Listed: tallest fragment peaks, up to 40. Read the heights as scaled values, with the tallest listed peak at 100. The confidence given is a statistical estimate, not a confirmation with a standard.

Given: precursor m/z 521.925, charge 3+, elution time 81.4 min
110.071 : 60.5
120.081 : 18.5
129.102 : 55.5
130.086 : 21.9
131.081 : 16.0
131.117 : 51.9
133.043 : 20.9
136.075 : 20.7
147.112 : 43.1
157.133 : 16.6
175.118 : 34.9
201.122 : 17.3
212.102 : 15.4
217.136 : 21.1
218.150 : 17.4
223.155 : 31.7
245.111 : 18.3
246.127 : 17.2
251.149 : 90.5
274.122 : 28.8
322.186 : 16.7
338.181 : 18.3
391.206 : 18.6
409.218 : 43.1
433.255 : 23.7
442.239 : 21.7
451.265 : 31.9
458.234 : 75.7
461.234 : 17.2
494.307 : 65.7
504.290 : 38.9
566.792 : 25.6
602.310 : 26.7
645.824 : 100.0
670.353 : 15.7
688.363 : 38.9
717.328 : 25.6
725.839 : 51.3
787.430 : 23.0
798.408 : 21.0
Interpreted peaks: 147.112 = y_1 +K | 218.150 = y_2 +A | 461.234 = y_4 +DQ | 688.363 = y_6 +NI | 787.430 = y_7 +V | 566.792 = y_9 2+ +C[Carbamidomethyl]K[Carbamidomethyl] | 602.310 = y_10 2+ +A | 645.824 = y_11 2+ +S | 725.839 = y_12 2+ +C[Carbamidomethyl] | 274.122 = b_2 +LC[Carbamidomethyl] | 129.102 = y_1-H2O | 130.086 = y_1-NH3 | 201.122 = y_2-NH3 | 670.353 = y_6-H2O | 717.328 = y_12-NH3 2+ | 246.127 = a_2 | 133.043 = Imm-C(cam)
Candidate: LC[Carbamidomethyl]SAC[Carbamidomethyl]K[Carbamidomethyl]VNIDQAK
Confidence: strong
Modified residues: carbamidomethylation on C2, carbamidomethylation on C5 and carbamidomethylation on K6; Elemental formula: C63H110N20O22S2; Intensity explained: 41%; Bonds covered: 9 of 12; Residues whose order the peaks leave open: C5-K6, N8-I9, D10-Q11

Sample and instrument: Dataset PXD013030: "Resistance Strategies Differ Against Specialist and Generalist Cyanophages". The sample: organism: Synechococcus; treatment: cyanophage infection. Enzymatic digestion was performed using trypsin. For these measurements the instrument was Q Exactive and fragmentation was done by HCD.